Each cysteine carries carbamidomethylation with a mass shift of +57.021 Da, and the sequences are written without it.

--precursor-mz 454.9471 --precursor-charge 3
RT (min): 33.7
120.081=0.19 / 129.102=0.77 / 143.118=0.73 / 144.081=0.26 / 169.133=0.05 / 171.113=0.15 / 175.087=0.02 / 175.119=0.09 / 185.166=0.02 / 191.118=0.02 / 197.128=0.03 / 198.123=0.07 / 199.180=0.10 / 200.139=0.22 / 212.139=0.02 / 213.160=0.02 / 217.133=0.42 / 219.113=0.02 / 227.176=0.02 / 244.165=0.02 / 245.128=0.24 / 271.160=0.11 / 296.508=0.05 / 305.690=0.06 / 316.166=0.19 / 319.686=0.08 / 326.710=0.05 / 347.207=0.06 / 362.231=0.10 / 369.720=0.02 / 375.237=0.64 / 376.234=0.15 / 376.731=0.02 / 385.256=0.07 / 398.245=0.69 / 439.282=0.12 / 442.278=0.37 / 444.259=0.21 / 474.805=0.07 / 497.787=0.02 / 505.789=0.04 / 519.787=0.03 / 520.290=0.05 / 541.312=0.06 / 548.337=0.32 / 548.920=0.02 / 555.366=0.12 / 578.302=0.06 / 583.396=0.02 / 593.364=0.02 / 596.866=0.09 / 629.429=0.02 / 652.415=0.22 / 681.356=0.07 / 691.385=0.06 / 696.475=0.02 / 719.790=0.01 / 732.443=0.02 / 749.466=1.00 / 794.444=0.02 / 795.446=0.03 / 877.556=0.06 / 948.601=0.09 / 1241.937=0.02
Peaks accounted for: 175.119 y1 | 385.256 y3 | 442.278 y4 | 555.366 y5 | 652.415 y6 | 326.710 y6++ | 749.466 y7 | 375.237 y7++ | 877.556 y8 | 439.282 y8++ | 948.601 y9 | 474.805 y9++ | 548.337 y10++ | 596.866 y11++ | 398.245 y11+++ | 171.113 b2 | 732.443 y7-NH3 | 347.207 b7-H2O++ | 143.118 a2 | 191.118 int FA-CO | 200.139 int AK | 217.133 int PF-CO | 219.113 int FA | 245.128 int PF | 316.166 int PFA | 444.259 int PFAK | 541.312 int PFAKP | 120.081 immonium F
Candidates, best first:
1. GIPFAKPPLGPLR (secure)
Formula: C66H107N17O14; Theoretical neutral mass: 1361.8183 Da; Precursor mass error: +0.8 ppm; Order taken from the database: G1-I2, P11-L12

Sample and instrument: Sample organism: Homo sapiens. Recorded for this sample: run type: fraction series; strain: MHCC97H; material: cells; health: hepatocellular carcinoma; method: Q Exactive, data-dependent LC-MS/MS; fraction: fraction 20. Fragmentation technique: HCD.